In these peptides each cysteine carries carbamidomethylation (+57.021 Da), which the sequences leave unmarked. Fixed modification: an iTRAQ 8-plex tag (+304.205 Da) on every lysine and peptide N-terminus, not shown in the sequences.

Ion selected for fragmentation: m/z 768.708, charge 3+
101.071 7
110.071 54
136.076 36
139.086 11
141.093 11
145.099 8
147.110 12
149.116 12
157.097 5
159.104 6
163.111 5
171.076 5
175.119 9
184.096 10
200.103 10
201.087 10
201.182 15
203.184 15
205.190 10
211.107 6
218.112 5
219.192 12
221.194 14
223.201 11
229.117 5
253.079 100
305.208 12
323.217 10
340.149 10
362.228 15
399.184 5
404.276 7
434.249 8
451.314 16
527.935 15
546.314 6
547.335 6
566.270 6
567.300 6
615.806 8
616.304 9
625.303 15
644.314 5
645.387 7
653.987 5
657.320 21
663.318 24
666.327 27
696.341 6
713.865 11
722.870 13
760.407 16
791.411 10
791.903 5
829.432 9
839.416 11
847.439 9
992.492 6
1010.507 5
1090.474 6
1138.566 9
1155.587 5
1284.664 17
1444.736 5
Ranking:
- NDRDYYVTIHYENVQA (weak)
Fragment annotation: 110.07 (H immonium) | 136.08 (Y immonium) | 666.33 (b8²⁺) | 657.32 (b8-H2O²⁺) | 722.87 (b9²⁺) | 713.87 (b9-H2O²⁺) | 201.09 (y2-NH3) | 791.41 (b10²⁺) | 200.10 (y2-H2O) | 616.30 (b7²⁺ M+1) | 615.81 (b7²⁺) | 101.07 (Q immonium) | 566.27 (b6²⁺) | 1444.74 (b9) | 1155.59 (y10-H2O) | 218.11 (y2)

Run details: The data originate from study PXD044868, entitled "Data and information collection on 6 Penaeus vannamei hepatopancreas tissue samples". The sample originates from Penaeus vannamei. Recorded for this sample: material: hepatopancreas; treatment: white spot syndrome virus infection; time: 12 h post infection. The digestion used trypsin. Acquired on Q Exactive HF.